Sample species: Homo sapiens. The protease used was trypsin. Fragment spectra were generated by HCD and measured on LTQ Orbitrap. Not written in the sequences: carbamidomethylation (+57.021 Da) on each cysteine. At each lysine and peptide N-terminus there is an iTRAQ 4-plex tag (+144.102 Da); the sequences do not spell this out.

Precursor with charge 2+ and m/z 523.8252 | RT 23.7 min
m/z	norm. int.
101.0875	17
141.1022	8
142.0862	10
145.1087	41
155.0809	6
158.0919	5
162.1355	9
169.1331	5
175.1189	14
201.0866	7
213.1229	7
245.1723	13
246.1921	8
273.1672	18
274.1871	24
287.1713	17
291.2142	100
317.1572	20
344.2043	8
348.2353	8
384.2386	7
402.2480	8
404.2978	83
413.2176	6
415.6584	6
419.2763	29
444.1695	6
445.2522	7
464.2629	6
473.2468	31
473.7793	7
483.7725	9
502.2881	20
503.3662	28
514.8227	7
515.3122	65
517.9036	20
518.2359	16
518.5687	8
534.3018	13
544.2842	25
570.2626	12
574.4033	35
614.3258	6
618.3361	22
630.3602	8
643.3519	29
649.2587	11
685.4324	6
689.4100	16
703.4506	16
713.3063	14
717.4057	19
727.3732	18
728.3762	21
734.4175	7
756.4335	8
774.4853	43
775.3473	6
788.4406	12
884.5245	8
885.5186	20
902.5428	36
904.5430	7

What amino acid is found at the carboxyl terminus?
Lysine, symbol K.

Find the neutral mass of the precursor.
The m/z less the proton mass (1.00728), all multiplied by 2, is 1045.636 Da.

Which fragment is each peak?
291.2142  y1 +K
404.2978  y2 +L
503.3662  y3 +V
574.4033  y4 +A
703.4506  y5 +E
774.4853  y6 +A
273.1672  b1 +Q
344.2043  b2 +A
473.2468  b3 +E
544.2842  b4 +A
643.3519  b5 +V
756.4335  b6 +L
274.1871  y1-NH3
685.4324  y5-H2O
245.1723  a1
445.2522  a3
514.8227  precursor-H2O 2+
515.3122  precursor-NH3 2+
201.0866  internal AE
145.1087  intact tag

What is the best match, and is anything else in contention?
QAEAVLK
Certainty: 99%
Other contenders: nothing close

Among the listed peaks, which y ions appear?
y1, y2, y3, y4, y5 and y6.